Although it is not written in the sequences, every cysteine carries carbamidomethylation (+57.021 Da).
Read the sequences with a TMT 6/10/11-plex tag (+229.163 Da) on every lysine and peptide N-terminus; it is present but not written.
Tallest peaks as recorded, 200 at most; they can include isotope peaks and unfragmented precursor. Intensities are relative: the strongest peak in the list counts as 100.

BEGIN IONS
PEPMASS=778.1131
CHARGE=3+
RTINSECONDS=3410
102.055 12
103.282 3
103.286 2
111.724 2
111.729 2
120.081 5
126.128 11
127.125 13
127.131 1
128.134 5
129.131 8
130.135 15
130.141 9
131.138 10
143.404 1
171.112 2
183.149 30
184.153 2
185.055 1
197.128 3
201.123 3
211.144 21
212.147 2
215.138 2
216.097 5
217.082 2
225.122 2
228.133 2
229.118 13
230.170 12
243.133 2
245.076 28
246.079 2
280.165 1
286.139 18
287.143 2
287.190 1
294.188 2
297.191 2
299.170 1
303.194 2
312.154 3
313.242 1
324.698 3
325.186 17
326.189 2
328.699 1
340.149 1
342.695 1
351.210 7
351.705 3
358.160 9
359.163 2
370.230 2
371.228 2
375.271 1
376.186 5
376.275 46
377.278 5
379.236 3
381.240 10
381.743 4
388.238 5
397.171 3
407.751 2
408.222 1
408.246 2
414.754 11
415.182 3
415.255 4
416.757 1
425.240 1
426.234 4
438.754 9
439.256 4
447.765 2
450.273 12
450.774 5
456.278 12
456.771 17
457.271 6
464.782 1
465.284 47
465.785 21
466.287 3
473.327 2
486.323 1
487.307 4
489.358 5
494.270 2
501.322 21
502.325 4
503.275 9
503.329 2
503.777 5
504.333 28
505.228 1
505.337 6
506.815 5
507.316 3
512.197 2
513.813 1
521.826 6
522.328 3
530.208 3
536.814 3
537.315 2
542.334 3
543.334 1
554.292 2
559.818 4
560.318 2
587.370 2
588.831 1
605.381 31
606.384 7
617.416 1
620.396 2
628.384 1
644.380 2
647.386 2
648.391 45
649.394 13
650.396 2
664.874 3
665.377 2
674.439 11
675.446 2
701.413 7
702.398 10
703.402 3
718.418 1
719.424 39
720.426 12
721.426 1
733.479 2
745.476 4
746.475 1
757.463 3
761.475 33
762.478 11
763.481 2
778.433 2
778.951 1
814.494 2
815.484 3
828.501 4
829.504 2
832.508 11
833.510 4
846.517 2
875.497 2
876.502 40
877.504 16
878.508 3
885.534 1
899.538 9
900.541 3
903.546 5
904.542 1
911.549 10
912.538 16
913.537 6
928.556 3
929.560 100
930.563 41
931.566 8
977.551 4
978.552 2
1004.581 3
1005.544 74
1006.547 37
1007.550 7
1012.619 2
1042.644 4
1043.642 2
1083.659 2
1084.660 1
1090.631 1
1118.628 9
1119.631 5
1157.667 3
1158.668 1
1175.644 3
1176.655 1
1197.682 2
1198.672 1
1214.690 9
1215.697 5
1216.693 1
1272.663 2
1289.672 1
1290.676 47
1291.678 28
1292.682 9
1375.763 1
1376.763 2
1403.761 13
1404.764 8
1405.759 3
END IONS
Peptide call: GTLFLDEIGDLPLNTQK - 0.99
Chemical formula: C100[13C]8H176N22[15N]2O32
Mass error: +3.6 ppm
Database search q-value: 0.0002
Source protein: Sigma-54-dependent Fis family transcriptional regulator (E8L03_20155, A0ABX6NMZ3)
Position in protein: 245-261
Residues whose order the peaks leave open: none
Ion assignments:
mz,ion
929.560,y6
1005.544,b7
465.284,y6++
1290.676,b10
376.275,y1
648.391,b4
930.563,y6 13C
876.502,b6
719.424,y4
1006.547,b7 13C
761.475,b5
605.381,y3
183.149,int(LP-CO)
504.333,y2
1291.678,b10 13C
245.076,int(DE)
465.785,y6++ 13C
501.322,b3
211.144,int(LP)
286.139,int(IGD)
456.771,y6-NH3++
325.186,int(PLN)
877.504,b6 13C
912.538,y6-NH3
130.135,tag reporter
229.118,int(LD)
127.125,tag reporter
649.394,b4 13C
1403.761,b11
230.170,whole tag
102.055,immonium E
720.426,y4 13C
456.278,y6-H2O++
126.128,tag reporter
832.508,y5
762.478,b5 13C
131.138,tag reporter
702.398,y4-NH3
911.549,y6-H2O
1118.628,b8
130.141,tag reporter
1214.690,y9
1292.682,b10 13C2
358.160,int(LDE)
129.131,tag reporter
1404.764,b11 13C
931.566,y6 13C2
1007.550,b7 13C2
351.210,y4-H2O++
701.413,y4-H2O
606.384,y3 13C
457.271,y6-NH3++ 13C
521.826,y7++
913.537,y6-NH3 13C
505.337,y2 13C
376.186,int(FLD)
120.081,immonium F
128.134,tag reporter
1119.631,b8 13C
1215.697,y9 13C
377.278,y1 13C
216.097,int(NT)
388.238,b2
426.234,int(PLNT)
439.256,int(DLPL)
502.325,b3 13C
487.307,y2-NH3
977.551,a7
1042.644,y7
833.510,y5 13C
878.508,b6 13C2
466.287,y6++ 13C2
415.182,int(DEIG)
1175.644,b9
522.328,y7++ 13C
351.705,y4-NH3++
1157.667,y8
201.123,int(LD-CO)
197.128,int(TL-H2O)
1405.759,b11 13C2
815.484,y5-NH3
703.402,y4-NH3 13C
326.189,int(PLN) 13C
554.292,int(PLNTQ)
587.370,y3-H2O
733.479,a5
473.327,a3
620.396,a4
212.147,int(LP) 13C
217.082,int(DE-CO)
650.396,b4 13C2
287.143,int(IGD) 13C
184.153,int(LP-CO) 13C
978.552,a7 13C
814.494,y5-H2O
225.122,int(EI-H2O)
171.112,int(IG)
215.138,int(TL)
1272.663,b10-H2O
1376.763,a11 13C
303.194,y3++
407.751,y5-H2O++
294.188,y3-H2O++
359.163,int(LDE) 13C
1043.642,y7 13C
763.481,b5 13C2
243.133,int(EI)
370.230,b2-H2O
408.246,y5-NH3++
228.133,int(LN)
503.329,b3 13C2
246.079,int(DE) 13C
1158.668,y8 13C
721.426,y4 13C2
1176.655,b9 13C
1375.763,a11
416.757,y5++
1216.693,y9 13C2
1090.631,a8
340.149,int(LDE-H2O)
505.228,int(FLDE)
287.190,b1
486.323,y2-H2O
127.131,tag reporter

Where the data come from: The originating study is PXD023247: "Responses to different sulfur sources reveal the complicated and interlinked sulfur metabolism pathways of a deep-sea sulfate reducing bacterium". Organism of origin: Oceanidesulfovibrio marinus. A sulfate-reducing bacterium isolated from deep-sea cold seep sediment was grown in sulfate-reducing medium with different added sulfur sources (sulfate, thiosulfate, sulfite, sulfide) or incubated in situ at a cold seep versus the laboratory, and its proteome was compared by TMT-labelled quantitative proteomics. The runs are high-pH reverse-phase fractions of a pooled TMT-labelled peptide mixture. Digest: trypsin. These are HCD spectra acquired on Q Exactive Plus.